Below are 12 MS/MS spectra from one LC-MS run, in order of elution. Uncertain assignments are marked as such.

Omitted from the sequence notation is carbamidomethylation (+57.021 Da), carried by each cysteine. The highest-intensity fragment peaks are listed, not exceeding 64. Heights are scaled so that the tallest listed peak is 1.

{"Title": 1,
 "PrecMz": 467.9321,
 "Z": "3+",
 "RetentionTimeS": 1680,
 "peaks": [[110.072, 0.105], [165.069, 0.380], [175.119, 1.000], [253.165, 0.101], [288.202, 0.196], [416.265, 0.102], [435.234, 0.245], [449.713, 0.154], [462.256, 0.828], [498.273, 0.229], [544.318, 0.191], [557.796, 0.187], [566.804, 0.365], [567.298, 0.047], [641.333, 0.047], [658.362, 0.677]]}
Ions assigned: 175.119 is y1, 288.202 is y2, 641.333 is y5, 498.273 is y8 2+, 566.804 is y9 2+, 557.796 is b9 2+, 253.165 is b2-NH3, 462.256 is precursor-NH3 3+, 110.072 is H immonium
Top candidate: LRHPTRSEHLR
Chance of being right: 99%
Runners-up: n/a
Mods: none
Formula: C59H100N24O16
Protein: RNA polymerase sigma factor RpoD (rpoD, P52327)

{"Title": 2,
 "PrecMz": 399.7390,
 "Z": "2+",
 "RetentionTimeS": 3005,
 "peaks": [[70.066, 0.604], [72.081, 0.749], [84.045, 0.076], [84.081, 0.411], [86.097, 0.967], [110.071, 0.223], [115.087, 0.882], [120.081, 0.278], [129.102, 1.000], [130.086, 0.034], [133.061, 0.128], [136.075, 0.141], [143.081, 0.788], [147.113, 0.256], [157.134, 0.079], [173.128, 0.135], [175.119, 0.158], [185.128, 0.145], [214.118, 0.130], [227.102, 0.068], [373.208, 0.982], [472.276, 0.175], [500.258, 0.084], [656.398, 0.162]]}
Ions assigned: 147.113 is y1, 373.208 is y3, 472.276 is y4, 656.398 is y6, 143.081 is b2, 214.118 is b3, 129.102 is y1-H2O, 130.086 is y1-NH3, 115.087 is a2, 157.134 is internal AL-CO, 185.128 is internal AL, 227.102 is internal PE, 70.066 is P immonium, 72.081 is V immonium, 84.045 is E-H2O immonium, 84.081 is K-NH3 immonium, 86.097 is L/I immonium
Top candidate: AAALVPEK
Chance of being right: 99%
Runners-up: n/a
Mods: none
Formula: C36H63N9O11

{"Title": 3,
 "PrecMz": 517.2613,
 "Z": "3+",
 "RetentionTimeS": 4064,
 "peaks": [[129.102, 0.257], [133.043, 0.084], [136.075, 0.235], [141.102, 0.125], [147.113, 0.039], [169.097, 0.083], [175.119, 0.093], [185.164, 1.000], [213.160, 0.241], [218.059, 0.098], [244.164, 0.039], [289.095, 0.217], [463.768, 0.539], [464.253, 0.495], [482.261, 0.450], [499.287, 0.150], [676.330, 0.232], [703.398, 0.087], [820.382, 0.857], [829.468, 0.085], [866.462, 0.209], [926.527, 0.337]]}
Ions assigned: 147.113 is y1, 244.164 is y2, 829.468 is y7, 926.527 is y8, 463.768 is y8 2+, 499.287 is y9 2+, 218.059 is b2, 289.095 is b3, 129.102 is y1-H2O, 133.043 is a1, 136.075 is Y immonium
Top candidate: CGATYAPTELKNPK
Chance of being right: 99%
Runners-up: n/a
Mods: only the fixed ones
Formula: C67H108N18O22S
Protein: Methionine--tRNA ligase (metG, Q88NV7)

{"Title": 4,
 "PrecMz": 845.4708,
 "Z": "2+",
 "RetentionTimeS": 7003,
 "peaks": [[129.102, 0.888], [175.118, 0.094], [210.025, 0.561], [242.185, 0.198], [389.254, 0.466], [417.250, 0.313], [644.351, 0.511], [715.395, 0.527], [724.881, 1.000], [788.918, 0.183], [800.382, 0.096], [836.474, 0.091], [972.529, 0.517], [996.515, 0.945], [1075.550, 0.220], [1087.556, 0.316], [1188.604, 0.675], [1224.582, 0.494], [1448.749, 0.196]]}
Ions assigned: 175.118 is y1, 644.351 is y5, 715.395 is y6, 972.529 is y8, 1087.556 is y9, 1188.604 is y10, 1448.749 is y12, 724.881 is y12 2+, 788.918 is y13 2+, 242.185 is b2, 389.254 is b3, 836.474 is precursor-H2O 2+
Top candidate: IKFITDKEAPLMQR
Chance of being right: 99%
Runners-up: n/a
Mods: none
Formula: C76H128N20O21S
Protein: Iron(III) iron ABC transporter, periplasmic iron-binding protein (fbpA, Q88CI5)

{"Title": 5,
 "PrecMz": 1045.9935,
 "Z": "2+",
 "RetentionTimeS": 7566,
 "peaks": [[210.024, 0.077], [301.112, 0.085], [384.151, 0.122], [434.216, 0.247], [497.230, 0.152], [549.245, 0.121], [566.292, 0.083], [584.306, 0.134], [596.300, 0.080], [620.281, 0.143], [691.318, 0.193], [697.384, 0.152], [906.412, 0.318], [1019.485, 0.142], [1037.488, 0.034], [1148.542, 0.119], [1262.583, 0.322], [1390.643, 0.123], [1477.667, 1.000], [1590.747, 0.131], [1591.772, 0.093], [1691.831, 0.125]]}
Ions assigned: 434.216 is y3, 549.245 is y4, 620.281 is y5, 691.318 is y6, 906.412 is y8, 1019.485 is y9, 1148.542 is y10, 1262.583 is y11, 1390.643 is y12, 1477.667 is y13, 1590.747 is y14, 1691.831 is y15, 596.300 is b6-H2O, 1037.488 is precursor-NH3 2+, 301.112 is internal NGE
Top candidate: VNGETISQNELSQAADMQR
Chance of being right: 99%
Runners-up: n/a
Mods: none
Formula: C83H139N27O34S
Protein: Periplasmic chaperone PpiD (E6B08_09635, A0A4D6X770)

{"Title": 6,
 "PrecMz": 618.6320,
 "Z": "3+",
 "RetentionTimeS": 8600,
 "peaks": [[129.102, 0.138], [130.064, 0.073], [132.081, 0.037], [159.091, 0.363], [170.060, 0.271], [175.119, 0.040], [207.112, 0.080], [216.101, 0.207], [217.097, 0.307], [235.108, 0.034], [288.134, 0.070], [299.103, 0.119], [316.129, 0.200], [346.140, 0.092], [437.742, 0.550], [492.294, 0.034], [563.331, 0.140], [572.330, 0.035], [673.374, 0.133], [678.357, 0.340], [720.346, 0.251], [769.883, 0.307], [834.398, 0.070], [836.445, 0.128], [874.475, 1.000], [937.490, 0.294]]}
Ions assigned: 175.119 is y1, 572.330 is y4, 673.374 is y5, 836.445 is y6, 937.490 is y7, 720.346 is y12 2+, 769.883 is y13 2+, 834.398 is y14 2+, 316.129 is b2, 288.134 is a2, 159.091 is W immonium
Top candidate: WEVSDDGKTYTFHLR
Chance of being right: 99%
Runners-up: n/a
Mods: none
Formula: C84H120N22O26
Protein: Dipeptide ABC transporter-periplasmic binding protein (dppA-III, Q88PG5)
Probable second peptide in the scan: FSEPVDAFVAR, 2+, precursor 619.31. Ions: 235.108 is b2, 492.294 is y4, 563.331 is y5, 678.357 is y6, 874.475 is y8

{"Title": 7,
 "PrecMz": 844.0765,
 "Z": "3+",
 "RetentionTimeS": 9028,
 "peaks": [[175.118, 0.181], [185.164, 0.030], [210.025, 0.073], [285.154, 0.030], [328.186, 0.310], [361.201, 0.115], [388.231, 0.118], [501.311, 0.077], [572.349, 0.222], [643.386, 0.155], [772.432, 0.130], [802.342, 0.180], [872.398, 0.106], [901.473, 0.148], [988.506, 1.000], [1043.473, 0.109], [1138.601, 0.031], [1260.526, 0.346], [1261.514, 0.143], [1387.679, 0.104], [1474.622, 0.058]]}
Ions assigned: 175.118 is y1, 388.231 is y4, 501.311 is y5, 572.349 is y6, 643.386 is y7, 772.432 is y8, 901.473 is y9, 988.506 is y10
Top candidate: EKGAQNGCILAGDDISEEAAIAAAR
Chance of being right: 90%
Runners-up: n/a
Mods: only the fixed ones
Formula: C103H172N32O40S
Protein: Carbamoyl phosphate synthase small chain (carA, A0AAD0P987)
Probable second peptide in the scan: VLDVGCGNGYYQWR, 2+, precursor 843.89. Ions: 328.186 is b3, 872.398 is y6, 1043.473 is y8, 1260.526 is y10, 1474.622 is y12

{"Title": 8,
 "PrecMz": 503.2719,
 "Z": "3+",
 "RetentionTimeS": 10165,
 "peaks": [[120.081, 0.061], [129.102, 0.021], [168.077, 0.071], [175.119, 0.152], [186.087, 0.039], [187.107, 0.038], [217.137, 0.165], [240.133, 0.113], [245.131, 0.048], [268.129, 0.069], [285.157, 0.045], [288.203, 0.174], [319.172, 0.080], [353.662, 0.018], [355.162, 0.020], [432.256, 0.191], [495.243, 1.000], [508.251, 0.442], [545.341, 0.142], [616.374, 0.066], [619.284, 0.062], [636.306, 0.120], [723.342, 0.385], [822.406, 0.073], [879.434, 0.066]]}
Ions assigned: 175.119 is y1, 319.172 is y3, 432.256 is y4, 545.341 is y5, 616.374 is y6, 245.131 is b2, 217.137 is a2
Top candidate: MLMASGVTTAIISGR
Chance of being right: 90%
Runners-up: n/a
Mods: none
Formula: C63H114N18O20S2
Protein: 3-deoxy-D-manno-octulosonate 8-phosphate phosphatase KdsC (kdsC, Q88P96)

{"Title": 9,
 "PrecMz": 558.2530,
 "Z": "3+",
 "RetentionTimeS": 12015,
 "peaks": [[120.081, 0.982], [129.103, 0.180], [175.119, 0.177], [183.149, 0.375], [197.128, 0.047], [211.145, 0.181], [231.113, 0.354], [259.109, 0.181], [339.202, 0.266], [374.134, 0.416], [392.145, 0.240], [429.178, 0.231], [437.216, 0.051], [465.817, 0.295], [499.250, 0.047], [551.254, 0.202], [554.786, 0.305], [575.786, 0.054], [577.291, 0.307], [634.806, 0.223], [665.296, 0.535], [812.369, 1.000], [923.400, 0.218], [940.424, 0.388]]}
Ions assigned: 437.216 is y3, 551.254 is y4, 665.296 is y5, 812.369 is y6, 940.424 is y7, 575.786 is y9 2+, 392.145 is b3, 923.400 is y7-NH3, 259.109 is b2-H2O, 374.134 is b3-H2O, 183.149 is internal PL-CO, 211.145 is internal PL, 339.202 is internal PLQ, 120.081 is F immonium
Top candidate: EFDMPLQFNNFRD
Chance of being right: 50%
Runners-up: EFDMPIQFNNFRD (confidence 50%)

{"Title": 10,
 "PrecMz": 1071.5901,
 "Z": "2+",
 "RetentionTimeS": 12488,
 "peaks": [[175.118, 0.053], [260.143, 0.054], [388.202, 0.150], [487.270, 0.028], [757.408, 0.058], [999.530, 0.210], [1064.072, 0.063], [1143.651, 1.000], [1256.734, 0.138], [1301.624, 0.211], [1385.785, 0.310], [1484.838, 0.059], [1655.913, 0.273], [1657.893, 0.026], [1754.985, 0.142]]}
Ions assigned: 175.118 is y1, 1143.651 is y10, 1256.734 is y11, 1385.785 is y12, 1484.838 is y13, 1655.913 is y15, 1754.985 is y16, 260.143 is b2, 388.202 is b3, 487.270 is b4, 757.408 is b7, 999.530 is b9
Top candidate: MKQVGNVEIPQEAFLAVLR
Chance of being right: 90%
Runners-up: n/a
Mods: none
Formula: C96H160N26O27S
Protein: Elongation factor 4 (lepA, Q88MY7)

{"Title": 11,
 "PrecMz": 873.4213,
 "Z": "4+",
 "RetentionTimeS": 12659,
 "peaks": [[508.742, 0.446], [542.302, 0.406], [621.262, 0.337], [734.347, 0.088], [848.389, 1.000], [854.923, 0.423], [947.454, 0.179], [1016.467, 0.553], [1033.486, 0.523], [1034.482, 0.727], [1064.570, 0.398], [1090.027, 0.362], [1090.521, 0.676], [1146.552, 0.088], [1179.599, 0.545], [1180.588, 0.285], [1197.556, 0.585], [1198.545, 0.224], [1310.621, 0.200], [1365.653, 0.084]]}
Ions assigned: 1064.570 is y9, 621.262 is b5, 734.347 is b6, 848.389 is b7, 947.454 is b8, 1034.482 is b9, 1197.556 is b10, 1310.621 is b11, 1016.467 is b9-H2O, 508.742 is b9-H2O 2+, 1033.486 is b18-NH3 2+
Top candidate: RGEYDLNVSYLIDNQSSQAWSGNMFAQLKR
Chance of being right: 90%
Runners-up: n/a
Mods: none
Formula: C152H232N44O49S
Protein: Membrane protein insertase YidC (yidC, A0AAW5HPR4)

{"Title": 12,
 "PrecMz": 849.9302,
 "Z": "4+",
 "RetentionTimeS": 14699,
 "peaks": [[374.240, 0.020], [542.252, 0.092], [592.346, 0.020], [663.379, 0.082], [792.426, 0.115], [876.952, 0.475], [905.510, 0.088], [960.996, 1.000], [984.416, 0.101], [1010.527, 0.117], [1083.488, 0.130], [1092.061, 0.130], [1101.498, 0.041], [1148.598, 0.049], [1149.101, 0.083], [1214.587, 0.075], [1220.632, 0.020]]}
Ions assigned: 374.240 is y4, 592.346 is y6, 663.379 is y7, 792.426 is y8, 905.510 is y9, 1220.632 is y12, 876.952 is y16 2+, 960.996 is y18 2+, 1010.527 is y19 2+, 1092.061 is y20 2+, 1148.598 is y21 2+, 1101.498 is b12, 1214.587 is b13, 984.416 is b11-H2O, 1083.488 is b12-H2O, 1149.101 is y21 2+ M+1
Top candidate: EAVEATGADASVIYVPAPFCKDSILEAAFGGIK
Chance of being right: 90%
Runners-up: n/a
Mods: only the fixed ones
Formula: C153H238N36O49S
Protein: Succinate--CoA ligase [ADP-forming] subunit alpha (sucD, Q88FB3)

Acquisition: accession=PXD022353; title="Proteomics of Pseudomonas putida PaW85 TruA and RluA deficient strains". Taxonomy: Pseudomonas putida KT2440. Protease used: trypsin. The mass spectrometer used for acquisition was LTQ Orbitrap XL.